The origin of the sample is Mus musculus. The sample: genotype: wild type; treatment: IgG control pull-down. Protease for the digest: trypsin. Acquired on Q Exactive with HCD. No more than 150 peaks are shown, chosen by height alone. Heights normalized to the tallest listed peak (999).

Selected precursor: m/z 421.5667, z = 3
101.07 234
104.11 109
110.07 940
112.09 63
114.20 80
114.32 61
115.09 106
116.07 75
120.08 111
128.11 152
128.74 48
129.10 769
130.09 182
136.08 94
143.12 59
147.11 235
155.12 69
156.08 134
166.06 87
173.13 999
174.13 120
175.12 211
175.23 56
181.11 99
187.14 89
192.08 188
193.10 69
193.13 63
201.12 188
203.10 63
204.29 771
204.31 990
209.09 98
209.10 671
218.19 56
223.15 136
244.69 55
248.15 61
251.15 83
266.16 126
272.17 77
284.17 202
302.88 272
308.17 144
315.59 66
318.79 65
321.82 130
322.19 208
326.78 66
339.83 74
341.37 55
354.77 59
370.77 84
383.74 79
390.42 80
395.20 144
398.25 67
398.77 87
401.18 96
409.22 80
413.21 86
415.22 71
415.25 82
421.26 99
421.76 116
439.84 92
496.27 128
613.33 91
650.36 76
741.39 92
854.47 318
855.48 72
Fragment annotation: 173.13 -> a2; 110.07 -> imm(H); 129.10 -> y1-H2O; 854.47 -> y7; 147.11 -> y1; 101.07 -> imm(Q); 322.19 -> internal AHI; 284.17 -> y2; 201.12 -> b2; 130.09 -> y1-NH3; 308.17 -> internal VAH; 395.20 -> y3-H2O; 496.27 -> y8^2; 266.16 -> y2-H2O; 174.13 -> a2 isotope; 741.39 -> y6; 613.33 -> y5; 413.21 -> y3; 409.22 -> b4; 650.36 -> b6; 855.48 -> y7 isotope
Best hit: TVAHIQTVQ(deam)HK - high, 98%
Calculated monoisotopic mass: 1261.6779 Da
Order taken from the database: T1-V2, T7-V8